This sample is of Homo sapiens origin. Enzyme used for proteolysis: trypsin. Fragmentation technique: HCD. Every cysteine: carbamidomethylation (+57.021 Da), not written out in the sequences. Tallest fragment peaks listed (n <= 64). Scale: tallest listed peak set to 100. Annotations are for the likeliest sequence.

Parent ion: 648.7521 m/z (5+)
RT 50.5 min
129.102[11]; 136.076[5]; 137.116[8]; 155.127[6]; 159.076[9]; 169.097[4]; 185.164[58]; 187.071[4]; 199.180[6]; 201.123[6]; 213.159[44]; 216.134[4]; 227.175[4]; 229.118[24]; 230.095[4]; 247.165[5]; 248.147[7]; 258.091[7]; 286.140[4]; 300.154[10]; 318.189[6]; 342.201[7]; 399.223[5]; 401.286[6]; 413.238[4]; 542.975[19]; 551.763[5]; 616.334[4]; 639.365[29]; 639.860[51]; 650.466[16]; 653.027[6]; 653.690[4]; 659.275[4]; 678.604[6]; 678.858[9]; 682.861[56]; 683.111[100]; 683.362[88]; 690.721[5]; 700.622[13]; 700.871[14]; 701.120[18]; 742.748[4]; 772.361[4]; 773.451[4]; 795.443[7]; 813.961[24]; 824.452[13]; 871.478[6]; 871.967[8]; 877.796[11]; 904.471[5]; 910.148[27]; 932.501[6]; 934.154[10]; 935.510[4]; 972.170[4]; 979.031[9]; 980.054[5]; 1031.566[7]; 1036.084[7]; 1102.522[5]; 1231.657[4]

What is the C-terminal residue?
R, that is, arginine.

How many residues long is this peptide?
The peptide has 30 residues.

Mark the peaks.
{"401.286": "y3", "773.451": "y6", "1231.657": "y10", "616.334": "y10++", "813.961": "y14++", "542.975": "y14+++", "871.478": "y15++", "979.031": "y17++", "653.027": "y17+++", "690.721": "y18+++", "742.748": "y20+++", "795.443": "y22+++", "824.452": "y23+++", "877.796": "y24+++", "910.148": "y25+++", "972.170": "y27+++", "213.159": "b2", "185.164": "a2", "300.154": "LDA internal", "342.201": "LLD internal", "413.238": "LLDA internal"}

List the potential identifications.
VLLDAPCSGTGVISKDPAVKTNKDEKDILR
Confidence: 99%

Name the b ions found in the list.
b2.

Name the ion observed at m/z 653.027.
The peak at m/z 653.027 is assigned to y17+++, which represents the last 17 residues (SKDPAVKTNKDEKDILR), charge 3+.

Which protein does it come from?
28S rRNA (cytosine(4447)-C(5))-methyltransferase (NOP2, P46087), residues 457 to 486.

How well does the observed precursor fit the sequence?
+0.3 ppm, based on a calculated m/z of 648.7519.